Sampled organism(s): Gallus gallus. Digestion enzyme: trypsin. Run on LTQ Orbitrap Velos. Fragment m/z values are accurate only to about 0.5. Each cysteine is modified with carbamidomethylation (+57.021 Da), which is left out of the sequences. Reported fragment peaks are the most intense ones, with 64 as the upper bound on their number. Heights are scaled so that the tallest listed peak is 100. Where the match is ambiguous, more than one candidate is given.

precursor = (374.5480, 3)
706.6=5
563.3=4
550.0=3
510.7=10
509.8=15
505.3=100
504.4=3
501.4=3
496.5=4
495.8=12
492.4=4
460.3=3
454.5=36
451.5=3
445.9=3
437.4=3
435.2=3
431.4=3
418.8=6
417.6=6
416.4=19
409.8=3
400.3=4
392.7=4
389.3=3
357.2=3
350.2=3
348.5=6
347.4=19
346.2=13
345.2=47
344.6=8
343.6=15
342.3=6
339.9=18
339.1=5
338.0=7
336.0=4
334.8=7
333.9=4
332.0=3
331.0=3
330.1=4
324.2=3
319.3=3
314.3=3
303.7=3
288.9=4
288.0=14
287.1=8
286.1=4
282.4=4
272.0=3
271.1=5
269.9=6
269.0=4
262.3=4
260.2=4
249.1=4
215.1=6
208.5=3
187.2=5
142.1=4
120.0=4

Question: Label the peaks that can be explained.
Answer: 288.0 (y(2) +LR); 345.2 (y(3) +G); 416.4 (y(4) +A); 339.9 (y(6)(2+) +DF); 454.5 (y(8)(2+) +KT); 495.8 (y(9)-H2O(2+)); 417.6 (y(4) iso1)

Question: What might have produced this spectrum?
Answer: ITKTDFAGLR 99%

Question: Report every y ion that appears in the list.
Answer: y2, y3, y4, y6 and y8.

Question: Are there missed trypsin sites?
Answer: The number of missed sites is 1: after K3.

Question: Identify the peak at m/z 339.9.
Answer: It is y(6)(2+) at m/z 339.9: the last 6 residues (DFAGLR), charge 2+.

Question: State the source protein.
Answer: Slit homolog 2 protein (SLIT2, A0A8V0Y6V4), residues 69 to 78; the same sequence is also encoded elsewhere (other genes: 1).